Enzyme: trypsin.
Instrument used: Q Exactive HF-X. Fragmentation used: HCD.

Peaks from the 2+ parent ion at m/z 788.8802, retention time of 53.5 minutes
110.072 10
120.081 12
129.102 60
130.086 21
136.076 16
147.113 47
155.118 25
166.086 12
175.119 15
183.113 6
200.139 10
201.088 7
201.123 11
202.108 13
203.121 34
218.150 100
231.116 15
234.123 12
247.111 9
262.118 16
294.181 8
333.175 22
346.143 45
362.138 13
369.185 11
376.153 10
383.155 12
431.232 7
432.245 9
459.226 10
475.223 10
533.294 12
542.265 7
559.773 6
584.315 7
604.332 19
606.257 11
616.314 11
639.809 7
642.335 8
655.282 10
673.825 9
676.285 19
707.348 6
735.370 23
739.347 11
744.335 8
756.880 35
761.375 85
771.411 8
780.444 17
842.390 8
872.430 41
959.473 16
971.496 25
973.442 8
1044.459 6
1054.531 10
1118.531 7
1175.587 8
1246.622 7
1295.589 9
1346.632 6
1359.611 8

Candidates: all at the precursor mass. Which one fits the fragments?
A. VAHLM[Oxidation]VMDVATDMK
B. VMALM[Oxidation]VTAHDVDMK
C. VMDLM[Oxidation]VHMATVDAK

VMDLM[Oxidation]VHMATVDAK, labeled C. Count of matched b and y ions: 3 for A, 6 for B and 22 for C.

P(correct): 99%
Ions assigned:
- y1, 147.113
- y2, 218.150
- y3, 333.175
- y4, 432.245
- y5, 533.294
- y6, 604.332
- y7, 735.370
- y8, 872.430
- y9, 971.496
- y10, 1118.531
- y10++, 559.773
- y11++, 616.314
- y12, 1346.632
- y12++, 673.825
- y13++, 739.347
- b2, 231.116
- b3, 346.143
- b4, 459.226
- b5, 606.257
- b7, 842.390
- b9, 1044.459
- b12, 1359.611
- y1-H2O, 129.102
- y1-NH3, 130.086
- y2-H2O, 200.139
- y2-NH3, 201.123
- y10-CH4SO, 1054.531
- y11-CH4SO++, 584.315
- y13-CH4SO++, 707.348
- b5-CH4SO, 542.265
- a2, 203.121
- a4, 431.232
- prec-CH4SO++, 756.880
- internal M[Oxidation]V, 247.111
- internal DLM[Oxidation], 376.153
- internal DLM[Oxidation]V, 475.223
- imm(H), 110.072